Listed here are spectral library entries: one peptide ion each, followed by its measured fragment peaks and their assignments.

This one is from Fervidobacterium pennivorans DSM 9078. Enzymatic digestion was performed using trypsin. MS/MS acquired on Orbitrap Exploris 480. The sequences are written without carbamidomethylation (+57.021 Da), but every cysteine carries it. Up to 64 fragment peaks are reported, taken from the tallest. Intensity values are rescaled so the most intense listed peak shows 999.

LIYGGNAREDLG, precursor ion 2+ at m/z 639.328
[120.081,12]
[129.102,34]
[136.076,367] (imm(Y))
[147.112,17]
[175.119,14]
[189.123,28] (y2)
[193.097,18] (int. YG-28)
[199.180,776] (a2)
[201.123,20]
[216.135,16]
[221.092,42] (int. YG)
[226.546,86]
[227.175,240] (b2)
[234.144,65]
[249.160,31] (int. IY-28)
[265.117,23]
[277.154,12] (int. IY)
[278.113,15] (int. YGG)
[293.114,42]
[347.229,33]
[406.198,11]
[432.186,28]
[474.730,44]
[510.290,10]
[526.240,13] (y10(2+))
[572.265,11] (y5-17)
[575.292,10]
[586.245,14]
[589.291,21] (y5)
[619.295,14]
[621.325,30]
[643.278,15]
[660.334,33] (y6)
[661.328,13]
[700.298,63]
[748.330,13]
[774.370,38] (y7)
[791.378,12]
[813.382,30] (y8-18)
[831.395,133] (y8)
[846.338,29]
[863.364,172]
[870.413,12] (y9-18)
[871.401,14] (y9-17)
[888.416,500] (y9)
[976.446,35]
[1033.472,17] (y10-18)
[1034.456,37] (y10-17)
[1051.479,999] (y10)
[1089.528,27] (b10)
[1164.567,53] (y11)
How sure: 99%

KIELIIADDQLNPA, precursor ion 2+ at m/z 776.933
[120.081,214]
[129.102,215]
[136.076,118]
[147.113,59]
[159.092,63]
[166.086,166]
[175.119,61]
[177.102,52]
[187.108,999] (y2)
[197.164,39]
[199.107,214]
[199.180,63]
[201.123,55]
[215.139,89]
[223.107,125]
[226.552,102]
[227.103,378]
[227.176,40]
[228.134,74]
[229.118,43]
[243.134,49]
[244.093,37]
[267.096,49]
[272.172,235]
[284.124,214] (y3-17)
[301.150,74] (y3)
[334.138,41]
[341.217,39]
[343.161,89]
[352.149,36]
[356.222,43]
[431.185,48]
[449.202,360]
[484.314,39] (b4)
[520.237,47]
[530.253,49]
[543.240,43]
[558.244,80]
[569.400,39] (a5)
[597.396,134] (b5)
[645.274,65]
[685.254,45]
[710.481,128] (b6)
[746.352,40]
[756.305,41]
[758.363,58]
[759.349,62]
[774.318,65]
[781.519,59] (b7)
[856.455,98]
[896.545,47] (b8)
[903.360,256]
[969.544,73]
[1006.408,40]
[1011.565,67] (b9)
[1016.370,42]
[1034.401,194]
[1077.435,43]
[1087.427,62]
[1097.596,48]
[1105.437,239]
[1139.628,116] (b10)
[1252.703,74] (b11)
[1366.755,85] (b12)
How sure: 99%

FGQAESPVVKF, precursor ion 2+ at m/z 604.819
[120.081,999] (imm(F))
[129.066,31]
[129.102,493]
[130.086,38]
[136.075,125]
[147.113,72]
[166.086,36] (y1)
[169.133,41] (int. PV-28)
[175.119,58]
[177.102,101] (a2)
[183.149,52]
[185.165,37]
[186.087,83] (int. GQ)
[197.128,69] (int. PV)
[200.103,35] (int. QA)
[201.086,39] (int. AE)
[205.097,137] (b2)
[211.144,30]
[222.123,83]
[226.553,150]
[228.171,130] (int. VK)
[240.134,48]
[249.159,27]
[257.124,33] (int. GQA)
[258.144,28]
[262.118,27]
[277.154,48] (y2-17)
[284.161,78] (int. SPV)
[294.181,262] (y2)
[296.196,60] (int. PVV)
[305.161,35] (a3)
[333.156,152] (b3)
[359.177,42]
[376.193,65]
[383.229,58] (int. SPVV)
[393.249,86] (y3)
[404.192,32] (b4)
[410.232,34]
[413.200,32] (int. ESPV)
[424.293,41] (int. PVVK)
[484.241,34]
[489.276,33]
[493.771,42] (y9-18(2+))
[574.284,32]
[583.306,46]
[589.371,134] (y5)
[649.308,78]
[676.403,102] (y6)
[677.397,37]
[693.342,40]
[718.326,58]
[719.311,51]
[721.325,65]
[736.340,58]
[764.369,29]
[792.359,61]
[805.442,77] (y7)
[819.458,77]
[831.423,39]
[876.483,196] (y8)
[921.408,82]
[946.438,68]
[987.514,34] (y9-17)
[1061.564,105] (y10)
How sure: 99%

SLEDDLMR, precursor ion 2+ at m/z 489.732
[120.081,512]
[128.107,34]
[129.066,60]
[129.102,742]
[130.050,200]
[130.064,42]
[130.086,94]
[136.076,57]
[143.082,55]
[147.076,299]
[147.113,153]
[153.102,53]
[155.118,61]
[159.091,84]
[161.092,76]
[171.076,66]
[173.128,999] (a2)
[175.071,47]
[175.121,94] (y1)
[185.165,94]
[189.087,58]
[199.071,63]
[199.181,55]
[201.105,36]
[201.124,265] (b2)
[203.102,36]
[213.160,40]
[215.138,34]
[216.097,48]
[217.081,141]
[226.553,287]
[229.098,43]
[233.165,46]
[234.108,197]
[235.109,43]
[240.133,54]
[242.186,87]
[251.103,47]
[258.109,65]
[263.103,61]
[272.175,50]
[274.187,54]
[275.207,166]
[300.121,34]
[302.149,37]
[306.158,49] (y2)
[388.292,96]
[419.245,92] (y3)
[479.177,37]
[487.358,111]
[505.789,56]
[534.267,97] (y4)
[562.331,47]
[600.447,59]
[649.298,175] (y5)
[702.417,35]
[715.472,76]
[752.392,41]
[760.329,50] (y6-18)
[778.338,397] (y6)
[862.531,120]
[863.551,40]
[937.593,35]
[977.568,139]
How sure: 99%